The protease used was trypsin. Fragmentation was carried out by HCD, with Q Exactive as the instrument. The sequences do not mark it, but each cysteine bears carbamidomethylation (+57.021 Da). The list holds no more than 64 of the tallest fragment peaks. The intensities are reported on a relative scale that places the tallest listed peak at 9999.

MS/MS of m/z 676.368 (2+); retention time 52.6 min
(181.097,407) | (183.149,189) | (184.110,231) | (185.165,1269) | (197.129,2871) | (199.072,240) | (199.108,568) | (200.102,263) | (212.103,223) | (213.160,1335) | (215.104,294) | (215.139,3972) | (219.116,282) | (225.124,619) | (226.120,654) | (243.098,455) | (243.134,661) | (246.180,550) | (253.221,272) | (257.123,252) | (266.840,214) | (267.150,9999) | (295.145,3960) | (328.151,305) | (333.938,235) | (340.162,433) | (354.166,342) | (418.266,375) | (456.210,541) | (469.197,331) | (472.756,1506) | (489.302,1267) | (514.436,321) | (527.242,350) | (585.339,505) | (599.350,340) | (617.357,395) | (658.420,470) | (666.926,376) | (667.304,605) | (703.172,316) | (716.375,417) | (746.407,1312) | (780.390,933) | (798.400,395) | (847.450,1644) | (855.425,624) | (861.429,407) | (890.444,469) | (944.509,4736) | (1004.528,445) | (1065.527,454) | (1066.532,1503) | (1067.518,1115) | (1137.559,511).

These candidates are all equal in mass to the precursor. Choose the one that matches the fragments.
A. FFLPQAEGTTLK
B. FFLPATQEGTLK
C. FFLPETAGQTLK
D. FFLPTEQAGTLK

Pick D, FFLPTEQAGTLK.

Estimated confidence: 99%
What each peak is: 267.150 (a2), 944.509 (y9), 215.139 (internal TL), 295.145 (b2), 197.129 (internal TL-18), 847.450 (y8), 472.756 (y9^2+), 746.407 (y7), 489.302 (y5), 199.108 (internal PT), 456.210 (internal PTEQ), 181.097 (internal PT-18), 617.357 (y6), 418.266 (y4), 527.242 (internal PTEQA), 599.350 (y6-18), 328.151 (internal PTE), 200.102 (internal QA), 257.123 (internal QAG)